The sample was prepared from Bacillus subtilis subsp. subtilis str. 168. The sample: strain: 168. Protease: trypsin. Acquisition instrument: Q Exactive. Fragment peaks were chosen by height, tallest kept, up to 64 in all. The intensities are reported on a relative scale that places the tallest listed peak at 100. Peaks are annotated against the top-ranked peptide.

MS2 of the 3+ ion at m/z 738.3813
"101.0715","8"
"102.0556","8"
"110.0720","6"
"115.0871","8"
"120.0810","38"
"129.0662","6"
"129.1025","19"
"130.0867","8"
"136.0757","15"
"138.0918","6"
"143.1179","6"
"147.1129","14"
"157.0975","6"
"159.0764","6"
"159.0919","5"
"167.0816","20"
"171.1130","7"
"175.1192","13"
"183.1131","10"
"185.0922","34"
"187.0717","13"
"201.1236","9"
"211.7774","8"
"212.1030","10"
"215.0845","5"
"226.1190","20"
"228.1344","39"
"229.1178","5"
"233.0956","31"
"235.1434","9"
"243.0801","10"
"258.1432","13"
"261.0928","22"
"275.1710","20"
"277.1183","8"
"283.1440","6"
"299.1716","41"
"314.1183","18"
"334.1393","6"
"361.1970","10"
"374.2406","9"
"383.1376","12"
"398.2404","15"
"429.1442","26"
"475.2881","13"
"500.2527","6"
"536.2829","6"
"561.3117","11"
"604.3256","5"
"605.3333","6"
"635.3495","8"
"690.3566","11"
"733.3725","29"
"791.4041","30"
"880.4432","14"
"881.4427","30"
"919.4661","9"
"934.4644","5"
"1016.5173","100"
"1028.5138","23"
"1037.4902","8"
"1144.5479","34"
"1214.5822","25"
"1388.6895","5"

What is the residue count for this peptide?
21 residues.

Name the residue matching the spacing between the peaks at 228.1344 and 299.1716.
The two peaks differ by 71.0372; this matches alanine (A), residue mass 71.0371.

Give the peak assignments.
175.1192 [y1], 361.1970 [y2], 561.3117 [y4], 690.3566 [y5], 791.4041 [y6], 919.4661 [y7], 1016.5173 [y8], 1388.6895 [y12], 129.0662 [b2], 228.1344 [b3], 299.1716 [b4], 398.2404 [b5], 500.2527 [y8-NH3++], 101.0715 [a2], 102.0556 [imm E], 159.0919 [imm W]

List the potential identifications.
{"GAVAVLDAQSGVEPQTETVWR": 0.99}

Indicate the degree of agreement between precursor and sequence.
Since the calculated m/z is 738.3781, the error works out to +4.4 ppm.

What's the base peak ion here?
mz=1016.5173; ion=y8; description=the last 8 residues (PQTETVWR), charge 1+